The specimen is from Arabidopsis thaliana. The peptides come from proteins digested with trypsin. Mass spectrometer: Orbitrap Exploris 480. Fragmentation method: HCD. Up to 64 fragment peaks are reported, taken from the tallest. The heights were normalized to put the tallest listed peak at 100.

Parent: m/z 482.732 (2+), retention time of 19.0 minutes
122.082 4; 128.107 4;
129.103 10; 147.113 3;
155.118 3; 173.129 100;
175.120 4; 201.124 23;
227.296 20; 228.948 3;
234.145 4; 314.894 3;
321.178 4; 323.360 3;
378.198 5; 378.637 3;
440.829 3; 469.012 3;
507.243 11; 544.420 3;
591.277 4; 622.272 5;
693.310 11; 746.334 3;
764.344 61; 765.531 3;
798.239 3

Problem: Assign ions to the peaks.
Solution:
- y1 +K, 147.113
- y2 +S, 234.145
- y3 +S, 321.178
- y4 +G, 378.198
- y5 +E, 507.243
- y6 +D, 622.272
- y7 +A, 693.310
- y8 +A, 764.344
- b2 +TV, 201.124
- y1-H2O, 129.103
- y8-H2O, 746.334
- a2, 173.129

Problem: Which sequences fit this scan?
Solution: TVAADEGSSK
Estimated confidence: 0.99

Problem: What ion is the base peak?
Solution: That peak, m/z 173.129, is a2: the first 2 residues (TV), charge 1+, minus CO.

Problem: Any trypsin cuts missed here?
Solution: No.

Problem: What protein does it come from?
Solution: FACT complex subunit SSRP1 (SSRP1, Q05153), residues 540 to 549.